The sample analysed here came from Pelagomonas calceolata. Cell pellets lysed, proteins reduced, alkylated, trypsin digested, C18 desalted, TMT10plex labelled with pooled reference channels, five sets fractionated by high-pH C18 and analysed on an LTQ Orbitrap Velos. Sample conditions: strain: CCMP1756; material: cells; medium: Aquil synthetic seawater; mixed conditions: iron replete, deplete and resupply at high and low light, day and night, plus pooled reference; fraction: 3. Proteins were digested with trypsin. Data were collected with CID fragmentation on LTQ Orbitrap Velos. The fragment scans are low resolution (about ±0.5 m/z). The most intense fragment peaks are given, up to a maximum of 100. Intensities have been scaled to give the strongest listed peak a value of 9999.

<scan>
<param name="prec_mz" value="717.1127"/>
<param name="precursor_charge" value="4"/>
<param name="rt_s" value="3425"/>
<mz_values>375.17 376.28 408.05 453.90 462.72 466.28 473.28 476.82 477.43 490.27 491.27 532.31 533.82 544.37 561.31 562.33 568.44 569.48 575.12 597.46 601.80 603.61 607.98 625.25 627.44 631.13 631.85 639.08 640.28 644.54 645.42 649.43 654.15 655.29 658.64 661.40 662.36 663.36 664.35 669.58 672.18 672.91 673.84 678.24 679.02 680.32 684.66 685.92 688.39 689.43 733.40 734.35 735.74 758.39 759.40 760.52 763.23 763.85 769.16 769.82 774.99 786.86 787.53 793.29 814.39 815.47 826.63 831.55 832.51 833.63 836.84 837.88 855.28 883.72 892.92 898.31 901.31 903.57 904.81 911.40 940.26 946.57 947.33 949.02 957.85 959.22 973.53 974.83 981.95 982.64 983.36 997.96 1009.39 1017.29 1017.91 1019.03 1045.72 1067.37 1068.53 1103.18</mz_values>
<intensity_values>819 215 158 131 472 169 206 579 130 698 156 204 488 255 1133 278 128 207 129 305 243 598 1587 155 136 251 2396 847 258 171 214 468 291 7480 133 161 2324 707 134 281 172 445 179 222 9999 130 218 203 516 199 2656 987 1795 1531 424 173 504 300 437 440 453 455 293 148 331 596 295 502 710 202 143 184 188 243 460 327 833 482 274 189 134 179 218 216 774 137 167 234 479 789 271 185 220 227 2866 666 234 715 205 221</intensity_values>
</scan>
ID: (+229.16)-NAEVDGHLQQLRDDAAAVATADAER [99%]
Chemical formula: C115[13C]4H194N37[15N]O44; Theoretical neutral mass: 2864.4216 Da; Precursor error: +0.0 ppm; Explained intensity: 60%; Backbone bonds with an ion: 11 of 24; Measured neutral mass: 2864.422 Da; Order not fixed by the main ion series: N1-E3, V4-D5, G6-L8, Q9-D14, A23-R25
Peak annotations:
y3: 375.17
y3 M+1: 376.28
y4-NH3: 473.28
y4: 490.27
y4 M+1: 491.27
b3: 544.37
y5: 561.31
y5 M+1: 562.33
b14³⁺: 607.98
b16³⁺: 655.29
y6: 662.36
y6 M+1: 663.36
b17³⁺: 679.02
y7: 733.40
y7 M+1: 734.35
b19³⁺ or y21-H2O³⁺: 735.74
b5: 758.39
b5 M+1: 759.40
y8: 832.51
y8 M+1: 833.63
y17²⁺: 901.31
y9: 903.57
b17²⁺: 1017.91